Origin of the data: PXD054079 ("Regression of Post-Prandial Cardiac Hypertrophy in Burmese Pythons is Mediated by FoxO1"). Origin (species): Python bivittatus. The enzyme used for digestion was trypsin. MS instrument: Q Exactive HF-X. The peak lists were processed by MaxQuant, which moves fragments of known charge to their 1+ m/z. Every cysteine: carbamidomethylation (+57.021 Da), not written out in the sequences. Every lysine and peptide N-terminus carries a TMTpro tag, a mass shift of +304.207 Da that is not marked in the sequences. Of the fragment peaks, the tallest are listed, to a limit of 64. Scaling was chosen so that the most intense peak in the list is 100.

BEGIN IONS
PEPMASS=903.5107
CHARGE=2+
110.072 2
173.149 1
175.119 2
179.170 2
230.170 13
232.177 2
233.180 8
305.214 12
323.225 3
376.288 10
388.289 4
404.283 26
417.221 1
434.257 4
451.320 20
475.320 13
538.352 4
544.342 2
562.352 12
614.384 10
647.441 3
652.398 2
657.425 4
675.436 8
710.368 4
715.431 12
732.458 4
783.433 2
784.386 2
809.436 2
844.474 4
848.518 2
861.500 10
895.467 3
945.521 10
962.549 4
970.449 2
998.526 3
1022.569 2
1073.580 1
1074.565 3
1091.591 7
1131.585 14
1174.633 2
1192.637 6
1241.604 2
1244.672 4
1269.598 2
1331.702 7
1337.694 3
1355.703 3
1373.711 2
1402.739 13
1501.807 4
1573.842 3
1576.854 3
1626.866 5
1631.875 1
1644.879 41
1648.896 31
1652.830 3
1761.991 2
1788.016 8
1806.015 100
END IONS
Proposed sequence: VASLGETETYK
Match confidence: confident, 99%
Competing matches: n/a
Modified residues: only the fixed ones
Theoretical neutral mass: 1805.0068 Da
Precursor mass error: +0.0 ppm
Intensity explained: 65%
Bond coverage: 10 of 10
Residues whose order the peaks leave open: none
Annotated peaks: 305.214 whole tag, 376.288 a1, 404.283 b1, 451.320 y1, 475.320 b2, 544.342 b3-H2O, 562.352 b3, 614.384 y2, 647.441 a4, 657.425 b4-H2O, 675.436 b4, 715.431 y3, 732.458 b5, 844.474 y4, 861.500 b6, 945.521 y5, 962.549 b7, 1073.580 b8-H2O, 1074.565 y6, 1091.591 b8, 1131.585 y7, 1174.633 b9-H2O, 1192.637 b9, 1244.672 y8, 1331.702 y9, 1337.694 b10-H2O, 1355.703 b10, 1402.739 y10, 1806.015 prec